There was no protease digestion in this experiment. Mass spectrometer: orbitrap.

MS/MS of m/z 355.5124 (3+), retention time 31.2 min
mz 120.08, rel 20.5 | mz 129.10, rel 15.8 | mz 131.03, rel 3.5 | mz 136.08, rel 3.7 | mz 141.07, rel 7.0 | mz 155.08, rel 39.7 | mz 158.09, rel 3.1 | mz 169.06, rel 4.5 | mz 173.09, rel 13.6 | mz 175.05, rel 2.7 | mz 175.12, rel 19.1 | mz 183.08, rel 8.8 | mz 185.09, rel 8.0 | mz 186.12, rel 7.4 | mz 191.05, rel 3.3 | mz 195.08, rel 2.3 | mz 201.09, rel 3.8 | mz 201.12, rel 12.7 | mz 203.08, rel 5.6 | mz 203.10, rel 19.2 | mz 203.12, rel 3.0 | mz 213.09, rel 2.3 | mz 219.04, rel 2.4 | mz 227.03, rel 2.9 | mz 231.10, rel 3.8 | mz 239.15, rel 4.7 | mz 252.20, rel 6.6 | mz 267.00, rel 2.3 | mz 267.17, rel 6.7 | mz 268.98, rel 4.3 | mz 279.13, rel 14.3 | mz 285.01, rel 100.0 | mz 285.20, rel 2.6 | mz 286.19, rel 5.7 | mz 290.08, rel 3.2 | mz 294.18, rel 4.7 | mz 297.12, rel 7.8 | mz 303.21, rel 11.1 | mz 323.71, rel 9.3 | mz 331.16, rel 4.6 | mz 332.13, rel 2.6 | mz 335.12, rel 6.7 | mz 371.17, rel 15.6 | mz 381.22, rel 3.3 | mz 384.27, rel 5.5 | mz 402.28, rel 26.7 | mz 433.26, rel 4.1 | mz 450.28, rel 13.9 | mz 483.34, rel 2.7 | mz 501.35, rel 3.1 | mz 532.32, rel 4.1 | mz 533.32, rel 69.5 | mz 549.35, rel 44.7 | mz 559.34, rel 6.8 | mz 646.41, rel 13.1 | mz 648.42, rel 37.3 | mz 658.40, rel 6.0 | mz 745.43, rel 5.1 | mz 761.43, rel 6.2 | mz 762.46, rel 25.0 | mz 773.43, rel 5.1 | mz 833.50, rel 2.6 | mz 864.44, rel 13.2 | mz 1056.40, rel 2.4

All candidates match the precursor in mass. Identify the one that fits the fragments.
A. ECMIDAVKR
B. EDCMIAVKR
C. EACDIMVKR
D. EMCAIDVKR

EACDIMVKR, listed as C. Matched fragment ions of the b and y series: 3 for A, 3 for B, 11 for C and 3 for D.

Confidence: 0.99
Peak labels: 175.12 -> y(1); 303.21 -> y(2); 402.28 -> y(3); 533.32 -> y(4); 267.17 -> y(4)++; 646.41 -> y(5); 323.71 -> y(5)++; 761.43 -> y(6); 381.22 -> y(6)++; 864.44 -> y(7); 201.09 -> b(2); 158.09 -> y(1)-NH3; 285.20 -> y(2)-H2O; 286.19 -> y(2)-NH3; 384.27 -> y(3)-H2O; 183.08 -> b(2)-H2O; 173.09 -> a(2); 290.08 -> int. ACD; 332.13 -> int. CDI
Apparently also in the isolation window: TEANVVRKF, 3+, precursor 355.20. Ions: 231.10 -> b(2); 294.18 -> y(2); 450.28 -> y(3); 549.35 -> y(4); 648.42 -> y(5); 762.46 -> y(6); 833.50 -> y(7)